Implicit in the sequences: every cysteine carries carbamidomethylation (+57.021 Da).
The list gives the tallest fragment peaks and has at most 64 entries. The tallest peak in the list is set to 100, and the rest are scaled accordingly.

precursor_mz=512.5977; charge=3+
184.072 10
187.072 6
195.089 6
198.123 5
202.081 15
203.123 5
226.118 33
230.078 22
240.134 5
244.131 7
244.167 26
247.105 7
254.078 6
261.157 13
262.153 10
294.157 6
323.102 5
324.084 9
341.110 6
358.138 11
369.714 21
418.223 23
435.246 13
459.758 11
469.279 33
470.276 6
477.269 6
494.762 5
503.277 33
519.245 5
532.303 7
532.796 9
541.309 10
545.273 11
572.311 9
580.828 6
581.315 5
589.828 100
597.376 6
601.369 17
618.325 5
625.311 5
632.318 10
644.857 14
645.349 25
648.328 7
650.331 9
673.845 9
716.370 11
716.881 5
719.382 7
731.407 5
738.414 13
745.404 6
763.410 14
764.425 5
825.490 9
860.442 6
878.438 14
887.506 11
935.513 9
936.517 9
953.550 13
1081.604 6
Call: NDQPQQDLKPQPK
Estimated confidence: 99%
Lower-ranked matches: nothing close
Chemical formula: C65H106N20O23
Theoretical neutral mass: 1534.7740 Da
Error: -1.8 ppm
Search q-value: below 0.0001
Measured neutral mass: 1534.771 Da
Order not shown by the fragments: N1-D2, D7-L8, P10-Q11, P12-K13
Peaks accounted for: QP-CO internal (198.123), a2 (202.081), QP internal (226.118), b2 (230.078), y2 (244.167), b3-NH3 (341.110), b3 (358.138), y4 (469.279), y8(2+) (477.269), y9-H2O(2+) (532.303), y9-NH3(2+) (532.796), y9(2+) (541.309), y10-H2O(2+) (580.828), y10-NH3(2+) (581.315), y10(2+) (589.828), y5 (597.376), y11-H2O(2+) (644.857), y11-NH3(2+) (645.349), y7 (825.490), y8-NH3 (936.517), y8 (953.550), y9 (1081.604)
Probably co-isolated: HGVIVAADSR (2+, m/z 512.78): b2 (195.089), y2 (262.153), b3 (294.157), y6 (618.325), y7 (731.407), b8 (763.410)

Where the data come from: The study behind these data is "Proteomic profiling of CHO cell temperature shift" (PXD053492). Sampled organism(s): Cricetulus griseus. The study asks how lowering culture temperature changes the proteome of a monoclonal antibody-producing CHO-K1 cell line. Shake-flask cultures were grown at 37 °C, and after 48 h some flasks were shifted to 31 °C while the others stayed at 37 °C. Cells were sampled for label-free LC-MS/MS proteomics. Cleaved with trypsin. Measured on Orbitrap Eclipse (HCD).